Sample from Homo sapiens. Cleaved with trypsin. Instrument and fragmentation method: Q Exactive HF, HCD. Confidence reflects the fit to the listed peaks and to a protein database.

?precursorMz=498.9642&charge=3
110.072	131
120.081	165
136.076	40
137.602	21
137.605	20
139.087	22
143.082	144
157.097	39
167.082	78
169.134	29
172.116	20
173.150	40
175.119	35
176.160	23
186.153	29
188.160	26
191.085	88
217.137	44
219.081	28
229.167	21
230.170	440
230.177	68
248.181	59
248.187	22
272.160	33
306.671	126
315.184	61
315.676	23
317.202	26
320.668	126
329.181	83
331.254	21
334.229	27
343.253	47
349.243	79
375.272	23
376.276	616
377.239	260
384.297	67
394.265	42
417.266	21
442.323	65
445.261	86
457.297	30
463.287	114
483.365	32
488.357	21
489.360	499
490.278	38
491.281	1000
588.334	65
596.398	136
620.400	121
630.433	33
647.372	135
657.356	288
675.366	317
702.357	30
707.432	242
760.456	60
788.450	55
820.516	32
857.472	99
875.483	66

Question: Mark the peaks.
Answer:
mz,ion
376.276,y1
489.360,y2
620.400,y3
707.432,y4
820.516,y5
377.239,b1
491.281,b2
588.334,b3
675.366,b4
788.450,b5
875.483,b6
657.356,b4-H2O
857.472,b6-H2O
349.243,a1
463.287,a2
647.372,a4
760.456,a5
191.085,int. SM-CO
219.081,int. SM
120.081,Imm-F
230.170,cleaved tag

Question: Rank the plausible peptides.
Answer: [+229.1629]-FNPSISMIK[+229.1629], 0.99

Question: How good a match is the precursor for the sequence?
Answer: Theoretical m/z 498.9633; mass error +1.7 ppm.

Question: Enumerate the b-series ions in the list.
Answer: b1, b2, b3, b4, b5 and b6.

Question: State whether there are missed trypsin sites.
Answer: Zero.